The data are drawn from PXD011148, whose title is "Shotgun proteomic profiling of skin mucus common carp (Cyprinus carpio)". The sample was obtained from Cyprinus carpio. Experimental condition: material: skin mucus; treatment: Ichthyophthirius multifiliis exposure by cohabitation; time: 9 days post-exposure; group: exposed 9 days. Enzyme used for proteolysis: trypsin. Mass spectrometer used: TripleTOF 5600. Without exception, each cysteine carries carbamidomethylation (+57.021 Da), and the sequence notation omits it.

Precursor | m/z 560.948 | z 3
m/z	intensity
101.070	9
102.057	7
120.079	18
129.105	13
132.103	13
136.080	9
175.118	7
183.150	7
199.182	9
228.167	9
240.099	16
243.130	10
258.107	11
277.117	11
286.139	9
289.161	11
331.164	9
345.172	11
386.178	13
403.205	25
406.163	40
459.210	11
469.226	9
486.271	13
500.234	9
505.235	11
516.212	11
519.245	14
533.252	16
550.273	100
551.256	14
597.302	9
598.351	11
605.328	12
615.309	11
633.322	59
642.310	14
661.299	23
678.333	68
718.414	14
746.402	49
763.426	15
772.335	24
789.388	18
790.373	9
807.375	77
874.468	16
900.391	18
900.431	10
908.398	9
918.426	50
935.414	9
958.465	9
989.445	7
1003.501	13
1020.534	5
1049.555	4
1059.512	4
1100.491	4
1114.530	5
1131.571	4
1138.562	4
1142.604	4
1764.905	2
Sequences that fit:
1) KVFEELQEQFNNR	99%
Mods: none
Molecular formula: C74H113N21O24
Bond coverage: 9 of 12
From protein: Uncharacterized protein LOC109079236 isoform X1 (LOC109079236, A0A9Q9V8H0)
Measured neutral mass: 1679.822 Da
Order not shown by the fragments: K1-V2, F3-E5
Assigned peaks: imm Q = 101.07, imm F = 120.08, y1 = 175.12, b2 = 228.17, int(QE-H2O) = 240.10, int(QE) = 258.11, int(FE) = 277.12, y2 = 289.16, y3-NH3 = 386.18, y3 = 403.21, int(FEE) = 406.16, y7-H2O++ = 459.21, b4-H2O = 486.27, int(EELQ) = 500.23, int(FEEL) = 519.25, y4-NH3 = 533.25, y4 = 550.27, a5 = 605.33, b5-H2O = 615.31, b5 = 633.32, y5-NH3 = 661.30, y5 = 678.33, a6 = 718.41, b6 = 746.40, y6 = 807.38, b7 = 874.47, b8 = 1003.50, b9-NH3 = 1114.53, b9 = 1131.57